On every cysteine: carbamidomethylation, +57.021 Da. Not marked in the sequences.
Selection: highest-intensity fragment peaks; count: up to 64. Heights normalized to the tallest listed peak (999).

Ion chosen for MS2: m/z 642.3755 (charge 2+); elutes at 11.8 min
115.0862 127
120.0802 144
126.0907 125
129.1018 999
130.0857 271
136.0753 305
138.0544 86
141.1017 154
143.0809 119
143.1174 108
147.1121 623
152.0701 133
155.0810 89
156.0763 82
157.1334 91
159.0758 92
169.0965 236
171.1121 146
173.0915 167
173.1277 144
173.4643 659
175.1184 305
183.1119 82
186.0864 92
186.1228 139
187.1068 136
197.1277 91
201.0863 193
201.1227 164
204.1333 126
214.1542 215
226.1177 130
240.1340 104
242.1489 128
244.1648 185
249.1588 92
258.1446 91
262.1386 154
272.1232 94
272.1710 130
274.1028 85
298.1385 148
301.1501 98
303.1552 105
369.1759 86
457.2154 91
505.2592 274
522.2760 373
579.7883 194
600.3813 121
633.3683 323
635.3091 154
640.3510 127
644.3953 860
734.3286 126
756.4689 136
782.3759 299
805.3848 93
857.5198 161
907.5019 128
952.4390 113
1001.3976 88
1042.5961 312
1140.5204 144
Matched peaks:
ion	m/z
y1-H2O	129.1018
y1-NH3	130.0857
y1	147.1121
a2	214.1542
int(TGV-H2O)	240.1340
b2	242.1489
y2	244.1648
int(TGV)	258.1446
y5	600.3813
precursor-H2O 2+	633.3683
y7	756.4689
y8	857.5198
y10	1042.5961
Peptide: QIGQTGVTVRPK
Certainty: 0.99
PTMs: none
Formula: C55H98N18O17
Precursor mass error: +0.6 ppm
Bonds covered: 6 of 11
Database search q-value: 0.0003
Observed mass: 1282.736 Da
Residues the ladder does not order: Q1-I2, G3-Q4, G6-V7, T8-R10

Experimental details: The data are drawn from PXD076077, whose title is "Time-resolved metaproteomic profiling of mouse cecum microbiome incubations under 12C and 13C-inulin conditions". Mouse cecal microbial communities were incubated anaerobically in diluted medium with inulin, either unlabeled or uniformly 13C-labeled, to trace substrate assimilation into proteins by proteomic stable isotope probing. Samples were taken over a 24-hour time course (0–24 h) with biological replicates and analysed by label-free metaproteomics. Protein digestion was performed with trypsin. MS2 spectra: HCD, acquired on Orbitrap Fusion.